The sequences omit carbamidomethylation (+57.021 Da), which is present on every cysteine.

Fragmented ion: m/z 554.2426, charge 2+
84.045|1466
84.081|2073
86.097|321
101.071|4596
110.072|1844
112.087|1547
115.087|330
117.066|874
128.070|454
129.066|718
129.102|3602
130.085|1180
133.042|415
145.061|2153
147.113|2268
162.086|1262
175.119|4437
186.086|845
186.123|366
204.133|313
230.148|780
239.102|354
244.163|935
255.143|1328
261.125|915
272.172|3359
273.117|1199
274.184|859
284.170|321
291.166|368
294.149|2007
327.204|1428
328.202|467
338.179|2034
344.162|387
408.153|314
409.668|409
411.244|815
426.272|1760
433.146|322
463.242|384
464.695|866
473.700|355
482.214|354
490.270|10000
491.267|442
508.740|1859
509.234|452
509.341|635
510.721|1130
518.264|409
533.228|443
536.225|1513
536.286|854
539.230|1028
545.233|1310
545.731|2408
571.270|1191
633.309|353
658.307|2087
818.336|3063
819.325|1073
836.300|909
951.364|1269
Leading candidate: SGQCSCRPR
Match confidence: very strong, 99%
Other contenders: none
Mods: only the fixed ones
Molecular formula: C40H70N18O15S2
Mass error: -0.3 ppm
Intensity explained: 42%
Cleavages seen: 6 of 8
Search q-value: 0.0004
Taxon: Homo sapiens
Precursor neutral mass: 1106.471 Da
Residues the ladder does not order: S5-R7
Fragment assignments: 101.07 [imm. Q], 175.12 [y1], 272.17 [y2], 818.34 [y6-NH3], 545.73 [precursor-NH3²⁺], 145.06 [b2], 658.31 [y5-NH3], 112.09 [imm. R-NH3], 84.05 [imm. Q-NH3], 255.14 [y2-NH3], 545.23 [precursor-H2O²⁺], 273.12 [b3], 571.27 [y4-NH3], 510.72 [y8²⁺], 836.30 [b7], 117.07 [a2], 411.24 [y3-NH3], 133.04 [imm. C(cam)], 409.67 [y6-NH3²⁺], 473.70 [y7-NH3²⁺], 482.21 [y7²⁺], 433.15 [b4]

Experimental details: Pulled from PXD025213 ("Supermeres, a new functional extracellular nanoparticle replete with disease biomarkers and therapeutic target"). The sample was sourced from Homo sapiens. Digested with trypsin. How were the spectra acquired? On Q Exactive Plus, using HCD.